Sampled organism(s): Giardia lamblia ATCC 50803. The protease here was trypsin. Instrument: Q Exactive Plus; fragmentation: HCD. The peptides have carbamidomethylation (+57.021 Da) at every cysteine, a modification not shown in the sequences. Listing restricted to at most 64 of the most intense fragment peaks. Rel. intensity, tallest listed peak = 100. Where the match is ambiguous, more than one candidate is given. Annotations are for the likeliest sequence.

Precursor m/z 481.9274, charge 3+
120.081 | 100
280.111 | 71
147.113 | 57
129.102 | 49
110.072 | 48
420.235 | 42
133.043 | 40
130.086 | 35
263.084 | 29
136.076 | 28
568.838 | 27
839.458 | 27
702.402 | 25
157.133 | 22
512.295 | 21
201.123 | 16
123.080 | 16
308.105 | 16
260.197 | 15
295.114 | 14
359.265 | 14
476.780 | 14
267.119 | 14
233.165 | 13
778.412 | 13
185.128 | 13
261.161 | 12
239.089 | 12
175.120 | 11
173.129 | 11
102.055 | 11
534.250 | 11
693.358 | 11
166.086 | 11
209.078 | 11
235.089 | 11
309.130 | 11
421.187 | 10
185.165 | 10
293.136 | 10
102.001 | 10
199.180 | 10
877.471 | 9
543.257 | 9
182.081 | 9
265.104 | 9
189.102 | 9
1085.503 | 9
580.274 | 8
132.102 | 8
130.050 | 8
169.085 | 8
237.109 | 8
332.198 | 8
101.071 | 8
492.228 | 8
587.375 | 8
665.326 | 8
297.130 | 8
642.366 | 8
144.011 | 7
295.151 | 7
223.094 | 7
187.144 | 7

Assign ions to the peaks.
  110.072 imm H
  120.081 imm F
  129.102 y1-H2O
  130.086 y1-NH3
  133.043 a1
  147.113 y1
  157.133 int. LA-CO
  185.128 int. LA
  233.165 int. FL-CO
  260.197 y2
  261.161 int. FL
  280.111 a2
  308.105 b2
  332.198 int. FLA
  359.265 y3
  420.235 y7^2
  421.187 b3
  476.780 y8^2
  492.228 b4
  512.295 y9^2
  534.250 b9-H2O^2
  543.257 b9^2
  568.838 y10^2
  587.375 y5
  642.366 y11^2
  702.402 y6
  839.458 y7
  1085.503 b9

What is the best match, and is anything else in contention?
CFLAIHDLDVLK
Chance of being right: 99%
Alternative assignments: n/a

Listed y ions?
y1, y2, y3, y5, y6, y7, y8, y9, y10 and y11.

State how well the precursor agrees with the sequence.
A theoretical m/z of 481.9270 puts the error at +0.8 ppm.